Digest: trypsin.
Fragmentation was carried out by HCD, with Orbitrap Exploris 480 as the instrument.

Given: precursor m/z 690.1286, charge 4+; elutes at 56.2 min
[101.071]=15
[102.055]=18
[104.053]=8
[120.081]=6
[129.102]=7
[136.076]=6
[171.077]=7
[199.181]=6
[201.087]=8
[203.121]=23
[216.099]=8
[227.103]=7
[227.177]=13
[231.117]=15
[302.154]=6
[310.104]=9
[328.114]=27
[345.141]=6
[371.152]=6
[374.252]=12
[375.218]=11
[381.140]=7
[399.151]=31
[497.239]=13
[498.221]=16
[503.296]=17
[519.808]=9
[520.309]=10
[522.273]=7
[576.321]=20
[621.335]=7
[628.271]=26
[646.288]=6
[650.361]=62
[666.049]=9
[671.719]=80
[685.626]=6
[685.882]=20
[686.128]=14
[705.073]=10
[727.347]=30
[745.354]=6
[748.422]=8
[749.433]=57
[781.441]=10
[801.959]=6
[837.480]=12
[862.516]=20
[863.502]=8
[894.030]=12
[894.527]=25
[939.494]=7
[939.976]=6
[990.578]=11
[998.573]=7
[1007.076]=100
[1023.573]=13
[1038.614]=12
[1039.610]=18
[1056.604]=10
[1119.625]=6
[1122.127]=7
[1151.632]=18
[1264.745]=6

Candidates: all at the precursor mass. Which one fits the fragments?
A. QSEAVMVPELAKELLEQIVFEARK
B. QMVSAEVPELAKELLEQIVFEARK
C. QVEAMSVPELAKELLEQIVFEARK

A
Matched b and y ions per candidate: 21 for A, 16 for B and 16 for C.

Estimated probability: 99%
Annotation:
101.071 → a1
102.055 → Imm-E
104.053 → Imm-M
120.081 → Imm-F
129.102 → y1-H2O
199.181 → LL-CO internal
201.087 → EA internal
203.121 → VM-CO internal
216.099 → b2
227.103 → PE internal
227.177 → LL internal
231.117 → VM internal
302.154 → AVM internal
328.114 → b3-NH3
345.141 → b3
374.252 → y3
375.218 → y6^2+
399.151 → b4-NH3
497.239 → b5-H2O
498.221 → b5-NH3
503.296 → y4
628.271 → b6-H2O
646.288 → b6
650.361 → y5
671.719 → y17^3+
685.626 → p-H2O^4+
685.882 → p-NH3^4+
686.128 → p-NH3^4+ isotope
727.347 → b7-H2O
745.354 → b7
748.422 → y19^3+
749.433 → y6
781.441 → y20^3+
801.959 → y13^2+
837.480 → y14^2+
862.516 → y7
894.030 → y15^2+
894.527 → y15^2+ isotope
939.494 → b17-H2O^2+
939.976 → b17-NH3^2+
990.578 → y8
998.573 → y17-NH3^2+
1007.076 → y17^2+
1056.604 → y18^2+
1119.625 → y9
1122.127 → y19^2+